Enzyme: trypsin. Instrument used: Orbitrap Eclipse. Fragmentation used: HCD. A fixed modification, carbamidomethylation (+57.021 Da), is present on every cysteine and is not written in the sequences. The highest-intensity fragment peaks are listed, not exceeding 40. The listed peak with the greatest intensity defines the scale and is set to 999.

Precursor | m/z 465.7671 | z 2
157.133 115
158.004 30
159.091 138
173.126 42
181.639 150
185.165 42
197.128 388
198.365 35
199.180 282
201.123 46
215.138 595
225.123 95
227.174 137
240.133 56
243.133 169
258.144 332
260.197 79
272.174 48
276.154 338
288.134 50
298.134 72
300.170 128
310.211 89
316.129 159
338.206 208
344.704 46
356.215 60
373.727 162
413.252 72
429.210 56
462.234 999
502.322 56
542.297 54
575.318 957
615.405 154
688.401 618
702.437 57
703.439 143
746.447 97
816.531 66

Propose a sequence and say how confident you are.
{"ELLLWEK": "95%"}

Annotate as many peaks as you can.
m/z 159.091: imm W
m/z 199.180: int(LL-CO)
m/z 215.138: a2
m/z 225.123: b2-H2O
m/z 227.174: int(LL)
m/z 243.133: b2
m/z 258.144: y2-H2O
m/z 272.174: int(LW-CO)
m/z 276.154: y2
m/z 288.134: int(WE-CO)
m/z 300.170: int(LW)
m/z 316.129: int(WE)
m/z 338.206: b3-H2O
m/z 344.704: y5++
m/z 356.215: b3
m/z 413.252: int(LLW)
m/z 429.210: int(LWE)
m/z 462.234: y3
m/z 542.297: int(LLWE)
m/z 575.318: y4
m/z 688.401: y5